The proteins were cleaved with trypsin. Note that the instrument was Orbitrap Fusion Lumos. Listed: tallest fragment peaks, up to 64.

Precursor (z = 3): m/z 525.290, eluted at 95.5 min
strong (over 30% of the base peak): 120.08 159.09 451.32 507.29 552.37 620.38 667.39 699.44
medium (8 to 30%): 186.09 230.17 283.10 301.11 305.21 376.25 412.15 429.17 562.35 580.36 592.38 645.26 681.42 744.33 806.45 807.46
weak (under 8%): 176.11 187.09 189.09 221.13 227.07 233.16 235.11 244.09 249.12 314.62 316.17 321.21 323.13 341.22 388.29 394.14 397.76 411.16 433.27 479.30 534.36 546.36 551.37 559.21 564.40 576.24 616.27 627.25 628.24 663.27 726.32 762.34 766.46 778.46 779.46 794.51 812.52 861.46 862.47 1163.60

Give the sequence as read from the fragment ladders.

Charge 3+ and m/z 525.290 put the neutral mass of the precursor at 1572.848 Da.

Reading from the C-terminal end, the y series starts at water plus a proton (19.018):
y1 451.32: +432.30 = K(+304.21)
y2 552.37: +101.05 = T
y3 699.44: +147.07 = F
y4 812.52: +113.08 = L/I
From the final y ion to the whole peptide (MH+): 761.34 = a gap, left open

Stepping through the b ions from the N-terminus, beginning from a proton (1.007):
b2 244.09: +243.08 = maybe D + Q, or E + N, or G + W; order not shown
b3 301.11: +57.02 = G
b4 429.17: +128.06 = Q
b5 576.24: +147.07 = F
b6 663.27: +87.03 = S
b7 762.34: +99.07 = V

Combined: {243.08}GQFSVLFTK[TMTpro]. These steps give only the mass of each gap. Any L could be I.

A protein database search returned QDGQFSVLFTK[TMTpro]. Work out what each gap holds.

243.08 = QD (calculated 243.086)
The whole peptide comes to 1572.847 Da, against 1572.848 measured.

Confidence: 99%
Matched peaks: 120.08 imm F | 186.09 int(GQ) | 221.13 int(FT-CO) | 227.07 b2-NH3+ | 235.11 int(FS) | 244.09 b2+ | 249.12 int(FT) | 283.10 b3-H2O+ | 301.11 b3+ | 305.21 intact tag | 341.22 y3-H2O++ | 397.76 y4-H2O++ | 411.16 b4-H2O+ | 412.15 b4-NH3+ | 429.17 b4+ | 451.32 y1+ | 534.36 y2-H2O+ | 552.37 y2+ | 559.21 b5-NH3+ | 576.24 b5+ | 645.26 b6-H2O+ | 663.27 b6+ | 681.42 y3-H2O+ | 699.44 y3+ | 744.33 b7-H2O+ | 762.34 b7+ | 794.51 y4-H2O+ | 812.52 y4+